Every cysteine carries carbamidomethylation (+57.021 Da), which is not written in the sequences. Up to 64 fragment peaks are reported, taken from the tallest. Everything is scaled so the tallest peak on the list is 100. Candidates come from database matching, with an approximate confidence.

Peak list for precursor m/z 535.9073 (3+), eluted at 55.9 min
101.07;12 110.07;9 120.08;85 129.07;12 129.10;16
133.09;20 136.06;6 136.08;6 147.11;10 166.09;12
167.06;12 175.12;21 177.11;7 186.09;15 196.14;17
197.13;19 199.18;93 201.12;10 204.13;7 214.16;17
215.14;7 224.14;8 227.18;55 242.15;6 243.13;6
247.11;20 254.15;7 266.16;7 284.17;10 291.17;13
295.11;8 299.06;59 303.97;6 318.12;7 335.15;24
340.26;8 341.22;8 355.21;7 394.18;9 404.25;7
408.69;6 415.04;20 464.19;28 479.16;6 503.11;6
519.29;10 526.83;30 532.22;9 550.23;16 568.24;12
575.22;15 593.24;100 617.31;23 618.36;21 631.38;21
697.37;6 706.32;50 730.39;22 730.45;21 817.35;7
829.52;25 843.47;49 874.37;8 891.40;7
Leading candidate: VM[+15.9949]FSSFGQIEECR
Estimated confidence: very high, 99%
Close rivals: none
Error: +2.3 ppm
Protein's organism: Mus musculus
Residues whose order the peaks leave open: V1-M2, G7-Q8
Ions assigned:
y1 +R: 175.12
y2 +C: 335.15
y3 +E: 464.19
y4 +E: 593.24
y5 +I: 706.32
y7 +GQ: 891.40
b2 +VM[+15.9949]: 247.11
b3 +F: 394.18
b5 +SS: 568.24
y2-17: 318.12
y4-18: 575.22
y6-17: 817.35
y6-18^2: 408.69
y7-17: 874.37
b5-18: 550.23
imm. Q: 101.07
imm. F: 120.08

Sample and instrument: Derived from Mus musculus. Experimental condition: material: brain hemisphere dissociated cells; genotype: wild type (R6/2 littermate); treatment: UV cross-linked (254 nm); extract: oligo(dT) pull-down of RNA-bound peptides; method: Q Exactive HF, C18 nanoLC, DDA. The protein sample was treated with trypsin for digestion. Fragmentation | HCD.